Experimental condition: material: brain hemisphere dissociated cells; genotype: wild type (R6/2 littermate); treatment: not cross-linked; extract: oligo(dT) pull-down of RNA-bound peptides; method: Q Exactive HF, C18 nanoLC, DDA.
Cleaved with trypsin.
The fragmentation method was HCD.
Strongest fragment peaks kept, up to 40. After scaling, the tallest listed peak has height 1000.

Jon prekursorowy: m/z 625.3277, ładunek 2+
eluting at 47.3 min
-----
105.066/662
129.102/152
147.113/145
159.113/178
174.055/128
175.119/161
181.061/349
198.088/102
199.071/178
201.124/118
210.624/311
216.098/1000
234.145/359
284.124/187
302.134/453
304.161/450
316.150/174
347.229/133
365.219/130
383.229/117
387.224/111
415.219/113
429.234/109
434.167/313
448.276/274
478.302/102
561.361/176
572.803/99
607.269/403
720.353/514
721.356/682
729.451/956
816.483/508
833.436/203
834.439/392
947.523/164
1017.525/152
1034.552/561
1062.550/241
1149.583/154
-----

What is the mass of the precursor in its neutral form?
1248.641 Da. Working: subtract the proton mass 1.00728 from the m/z, then multiply by 2.

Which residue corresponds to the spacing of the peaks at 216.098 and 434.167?
The difference is 218.069, which corresponds to tryptophan (W) with dioxidation, residue mass 218.069.

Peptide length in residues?
It contains 11 residues.

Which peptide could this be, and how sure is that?
1. SQW[Dioxidation]SPALTISK (probable, 90%)

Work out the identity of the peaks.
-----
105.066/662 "?"
129.102/152 "y1-H2O"
147.113/145 "y1"
159.113/178 "?"
174.055/128 "?"
175.119/161 "?"
181.061/349 "?"
198.088/102 "b2-H2O"
199.071/178 "b2-NH3"
201.124/118 "internal IS"
210.624/311 "?"
216.098/1000 "b2"
234.145/359 "y2"
284.124/187 "?"
302.134/453 "?"
304.161/450 "?"
316.150/174 "?"
347.229/133 "y3"
365.219/130 "?"
383.229/117 "internal PALT"
387.224/111 "?"
415.219/113 "?"
429.234/109 "?"
434.167/313 "b3"
448.276/274 "y4"
478.302/102 "?"
561.361/176 "y5"
572.803/99 "y10-H2O++"
607.269/403 "?"
720.353/514 "?"
721.356/682 "?"
729.451/956 "y7"
816.483/508 "y8"
833.436/203 "?"
834.439/392 "?"
947.523/164 "?"
1017.525/152 "y9-NH3"
1034.552/561 "y9"
1062.550/241 "?"
1149.583/154 "?"
-----

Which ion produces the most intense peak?
Peak m/z 216.098 -> b2: the first 2 residues (SQ), charge 1+.

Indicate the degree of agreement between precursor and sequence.
The expected m/z is 625.3248, making the error +4.7 ppm.

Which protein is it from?
Ubiquitin-conjugating enzyme E2 D2 (Ube2d2, P62838), residues 91 to 101; the same sequence is also encoded elsewhere (other genes: 2).